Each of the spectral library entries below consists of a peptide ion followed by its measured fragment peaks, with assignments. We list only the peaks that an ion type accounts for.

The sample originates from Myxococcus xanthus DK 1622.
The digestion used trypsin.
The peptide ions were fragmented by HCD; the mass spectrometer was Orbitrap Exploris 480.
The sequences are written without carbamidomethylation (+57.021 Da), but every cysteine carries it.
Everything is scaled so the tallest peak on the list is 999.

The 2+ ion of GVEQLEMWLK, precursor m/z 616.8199
258.1083 = 275 <EQ internal>, 260.1970 = 414 <y2>
286.1408 = 170 <b3>, 318.1259 = 84 <MW internal>
357.1779 = 71 <VEQ internal>, 374.1740 = 74 <LEM internal>
414.1971 = 67 <b4>, 429.1573 = 81 <EMW-H2O internal>
446.2760 = 426 <y3>, 447.1704 = 113 <EMW internal>
527.2812 = 55 <b5>, 560.2571 = 82 <LEMW internal>
577.3190 = 504 <y4>, 706.3593 = 994 <y5>
819.4422 = 999 <y6>, 929.4897 = 74 <y7-H2O>
930.4761 = 325 <y7-NH3>, 947.5006 = 547 <y7>
1058.5387 = 232 <y8-H2O>, 1059.5283 = 102 <y8-NH3>
1076.5464 = 802 <y8>
Estimated probability: 99%

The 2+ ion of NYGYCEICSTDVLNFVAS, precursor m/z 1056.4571
250.1198 = 451 <a2>, 276.1560 = 137 <y3>
278.1128 = 454 <b2>, 327.2043 = 107 <VLN internal>
335.1364 = 373 <b3>, 361.1895 = 385 <NFV internal>
375.2030 = 220 <LNF internal>, 464.1451 = 148 <CSTD internal>
498.2008 = 138 <b4>, 787.2798 = 333 <b6>
883.3378 = 297 <b7-NH3>, 900.3527 = 788 <b7>
1060.3834 = 282 <b8>, 1230.4540 = 136 <b10-H2O>
1363.4982 = 999 <b11>, 1445.5460 = 188 <b12-NH3>
1462.5591 = 626 <b12>, 1575.6501 = 235 <b13>
1689.6772 = 169 <b14>
Estimated probability: 99%